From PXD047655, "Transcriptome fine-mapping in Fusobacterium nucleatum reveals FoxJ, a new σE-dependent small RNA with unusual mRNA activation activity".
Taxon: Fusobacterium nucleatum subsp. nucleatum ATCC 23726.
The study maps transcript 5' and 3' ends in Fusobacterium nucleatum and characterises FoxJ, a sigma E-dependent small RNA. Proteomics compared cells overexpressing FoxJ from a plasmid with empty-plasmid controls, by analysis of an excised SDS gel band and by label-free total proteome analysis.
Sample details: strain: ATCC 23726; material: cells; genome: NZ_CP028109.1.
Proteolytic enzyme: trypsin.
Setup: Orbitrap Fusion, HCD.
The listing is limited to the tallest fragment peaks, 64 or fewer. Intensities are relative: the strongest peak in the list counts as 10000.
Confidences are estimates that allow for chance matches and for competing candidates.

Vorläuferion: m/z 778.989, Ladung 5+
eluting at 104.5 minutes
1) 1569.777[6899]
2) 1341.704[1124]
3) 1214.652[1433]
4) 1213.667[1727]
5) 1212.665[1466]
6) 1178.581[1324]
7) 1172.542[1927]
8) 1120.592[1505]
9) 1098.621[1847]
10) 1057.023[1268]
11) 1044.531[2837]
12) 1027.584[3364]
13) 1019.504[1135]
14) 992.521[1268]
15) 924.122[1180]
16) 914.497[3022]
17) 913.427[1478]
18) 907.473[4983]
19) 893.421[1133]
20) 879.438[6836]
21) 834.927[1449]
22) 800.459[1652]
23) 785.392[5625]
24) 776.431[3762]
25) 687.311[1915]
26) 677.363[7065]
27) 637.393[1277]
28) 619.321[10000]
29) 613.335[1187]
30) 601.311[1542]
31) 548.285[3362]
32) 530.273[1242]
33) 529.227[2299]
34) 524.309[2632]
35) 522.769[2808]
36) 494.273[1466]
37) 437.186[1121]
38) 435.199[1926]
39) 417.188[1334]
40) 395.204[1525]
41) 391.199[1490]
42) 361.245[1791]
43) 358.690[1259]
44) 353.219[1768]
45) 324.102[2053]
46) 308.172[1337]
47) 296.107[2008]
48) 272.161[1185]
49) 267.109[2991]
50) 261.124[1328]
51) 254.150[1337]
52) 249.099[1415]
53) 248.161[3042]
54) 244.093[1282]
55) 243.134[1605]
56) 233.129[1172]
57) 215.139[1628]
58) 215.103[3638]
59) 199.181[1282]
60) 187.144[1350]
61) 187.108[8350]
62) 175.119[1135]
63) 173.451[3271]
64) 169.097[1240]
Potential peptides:
1. EHPAIAPYLEGGTSIEYSGHLVPEEGLHMVPELYR (confidence 99%)
Modifications: none; Molecular formula: C176H264N44O54S; Matched intensity: 57%; Source protein: FAD dependent oxidoreductase (fixC, D5REM2); Position in protein: 261-295; Protein's organism: Fusobacterium nucleatum; Observed mass: 3889.909 Da
Identified fragments: 169.097 [internal PA] | 175.119 [y1] | 215.139 [internal LE-CO] | 233.129 [internal PY-CO] | 243.134 [internal LE] | 244.093 [internal EGG] | 249.099 [b2-H2O] | 261.124 [internal PY] | 267.109 [b2] | 308.172 [internal GHL] | 353.219 [internal PAIA] | 358.690 [b7^2] | 395.204 [internal SGHL] | 417.188 [b4-H2O] | 435.199 [b4] | 522.769 [y8^2] | 530.273 [b5-H2O] | 548.285 [b5] | 601.311 [b6-H2O] | 613.335 [internal PAIAPY] | 619.321 [b6] | 677.363 [y5] | 776.431 [y6] | 785.392 [y13^2] | 834.927 [y14^2] | 879.438 [b8] | 907.473 [y7] | 924.122 [y25^3] | 992.521 [b9] | 1044.531 [y8] | 1178.581 [b11] | 1569.777 [y13]
Probably co-isolated: DVENALNYLYITK (2+, m/z 778.41): 215.103 [b2] | 248.161 [y2] | 361.245 [y3] | 524.309 [y4] | 529.227 [b5] | 637.393 [y5] | 800.459 [y6] | 914.497 [y7] | 1027.584 [y8] | 1098.621 [y9] | 1212.665 [y10] | 1341.704 [y11]